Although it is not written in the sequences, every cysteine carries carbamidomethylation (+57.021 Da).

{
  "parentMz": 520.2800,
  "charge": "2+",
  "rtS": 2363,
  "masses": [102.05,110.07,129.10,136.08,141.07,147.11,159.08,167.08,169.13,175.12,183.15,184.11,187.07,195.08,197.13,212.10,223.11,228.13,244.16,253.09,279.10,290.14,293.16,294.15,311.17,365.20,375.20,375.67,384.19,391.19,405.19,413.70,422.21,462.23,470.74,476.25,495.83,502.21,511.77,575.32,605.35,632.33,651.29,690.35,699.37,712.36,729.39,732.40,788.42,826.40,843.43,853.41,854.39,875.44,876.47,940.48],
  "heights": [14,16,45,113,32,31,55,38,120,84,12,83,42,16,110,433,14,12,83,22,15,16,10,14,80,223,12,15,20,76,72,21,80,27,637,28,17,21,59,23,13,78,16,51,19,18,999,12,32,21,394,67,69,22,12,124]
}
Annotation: 729.39 (y(6)+); 470.74 (y(8)++); 212.10 (internal-PN); 843.43 (y(7)+); 365.20 (y(6)++); 940.48 (y(8)+); 169.13 (a(2)+); 197.13 (b(2)+); 175.12 (y(1)+); 184.11 (internal-PN-CO); 311.17 (b(3)+); 422.21 (y(7)++); 632.33 (y(5)+); 391.19 (y(3)+); 511.77 (p-NH3++); 462.23 (y(8)-NH3++); 413.70 (y(7)-NH3++); 826.40 (y(7)-NH3+); 712.36 (y(6)-NH3+); 290.14 (y(2)+); 294.15 (b(3)-NH3+); 732.40 (b(7)-H2O+); 293.16 (b(3)-H2O+)
Proposed peptides:
1) VPNPLQTDR 99%
Modifications: none | Precursor mass error: -0.3 ppm | Intensity explained: 78% | Protein match: Thrombospondin-3 (THBS3, P49746) | Protein positions: 581-589

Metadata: The sample material stems from Homo sapiens. The sample was digested using trypsin. The fragments were produced by HCD.